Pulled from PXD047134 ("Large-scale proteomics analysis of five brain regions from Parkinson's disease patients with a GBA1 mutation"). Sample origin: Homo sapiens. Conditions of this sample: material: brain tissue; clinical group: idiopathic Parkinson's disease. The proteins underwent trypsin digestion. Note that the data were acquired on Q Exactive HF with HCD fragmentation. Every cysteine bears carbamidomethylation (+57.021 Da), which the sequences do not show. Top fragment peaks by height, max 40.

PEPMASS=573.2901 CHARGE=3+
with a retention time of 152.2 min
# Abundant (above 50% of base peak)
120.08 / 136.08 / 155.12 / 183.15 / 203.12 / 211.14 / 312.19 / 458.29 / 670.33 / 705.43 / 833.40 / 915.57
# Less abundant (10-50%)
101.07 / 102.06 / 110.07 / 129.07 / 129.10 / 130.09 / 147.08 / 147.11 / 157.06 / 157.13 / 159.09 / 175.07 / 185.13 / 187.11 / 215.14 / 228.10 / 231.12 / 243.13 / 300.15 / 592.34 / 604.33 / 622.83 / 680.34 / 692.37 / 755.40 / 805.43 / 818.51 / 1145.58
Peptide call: TGTVNEDSSEIILDPK
P(correct): 60%
Alternative assignments: TITSEDVAEM[Oxidation]HNILK selected as M+1, probability 10%; something else, probability 30%
Different peptides fit this precursor.
Interpreted peaks (best match):
102.06	immonium E
129.10	y1-H2O
130.09	y1-NH3
147.11	y1
680.34	y12^2
Probably mixed in: VMPLIIQGFK [z=2] - b2 231.12, y5 592.34, y6 705.43, y7 818.51, y8 915.57